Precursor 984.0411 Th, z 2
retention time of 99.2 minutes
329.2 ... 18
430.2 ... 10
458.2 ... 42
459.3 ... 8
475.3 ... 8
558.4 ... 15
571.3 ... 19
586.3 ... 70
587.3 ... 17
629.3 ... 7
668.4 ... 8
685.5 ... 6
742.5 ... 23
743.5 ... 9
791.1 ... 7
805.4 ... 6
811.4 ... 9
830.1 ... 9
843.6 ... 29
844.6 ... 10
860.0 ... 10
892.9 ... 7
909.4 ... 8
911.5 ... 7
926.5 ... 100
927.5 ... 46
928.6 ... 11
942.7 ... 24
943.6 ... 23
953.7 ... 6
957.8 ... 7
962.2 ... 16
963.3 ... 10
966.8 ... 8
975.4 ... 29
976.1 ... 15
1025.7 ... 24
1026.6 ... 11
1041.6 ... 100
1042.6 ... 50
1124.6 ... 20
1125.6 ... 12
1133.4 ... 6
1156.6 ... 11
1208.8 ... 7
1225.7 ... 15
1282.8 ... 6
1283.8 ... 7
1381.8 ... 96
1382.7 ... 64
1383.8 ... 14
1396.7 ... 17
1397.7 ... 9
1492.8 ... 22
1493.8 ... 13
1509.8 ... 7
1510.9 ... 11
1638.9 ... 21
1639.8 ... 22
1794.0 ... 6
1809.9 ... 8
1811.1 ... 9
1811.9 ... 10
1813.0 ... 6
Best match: [+229.1629]-VEQPQDVVTGNPTVVR, probability 99%
Formula: C82[13C]4H144N23[15N]O28
Calculated monoisotopic mass: 1966.0686 Da
Intensity explained: 80%
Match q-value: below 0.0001
Protein: Ras GTPase-activating-like protein IQGAP3 (IQGAP3, Q86VI3)
Residues: 1022-1037
Species: Homo sapiens
Measured neutral mass: 1966.068 Da
Assigned peaks: y(5) at 571.3, y(6) +N at 685.5, y(7) +G at 742.5, y(8) +T at 843.6, y(9) +V at 942.7, y(10) +V at 1041.6, y(11) +D at 1156.6, y(13) +PQ at 1381.8, y(14) +Q at 1509.8, y(15) +E at 1638.9, b(1) +[+229.1629]-V at 329.2, b(2) +E at 458.2, b(3) +Q at 586.3, b(5) +PQ at 811.4, b(6) +D at 926.5, b(7) +V at 1025.7, b(8) +V at 1124.6, b(9) +T at 1225.7, b(10) +G at 1282.8, b(11) +N at 1396.7, y(6)-17 at 668.4, y(14)-17 at 1492.8, b(6)-17 at 909.4, b(9)-17 at 1208.8, a(2) at 430.2, a(3) at 558.4, precursor-18(2+) at 975.4, b(2)+i at 459.3, b(3)+i at 587.3, y(7)+i at 743.5, y(8)+i at 844.6, b(6)+i at 927.5, b(7)+i at 1026.6, y(10)+i at 1042.6, b(8)+i at 1125.6, y(13)+i at 1382.7, b(11)+i at 1397.7, y(15)+i at 1639.8

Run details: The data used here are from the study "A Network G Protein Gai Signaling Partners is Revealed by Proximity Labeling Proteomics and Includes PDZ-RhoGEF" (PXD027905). Sampled organism(s): Homo sapiens. Digestion of the proteins employed trypsin. For these measurements the instrument was Orbitrap Fusion and fragmentation was done by CID. Fragment tolerance: 0.5 m/z.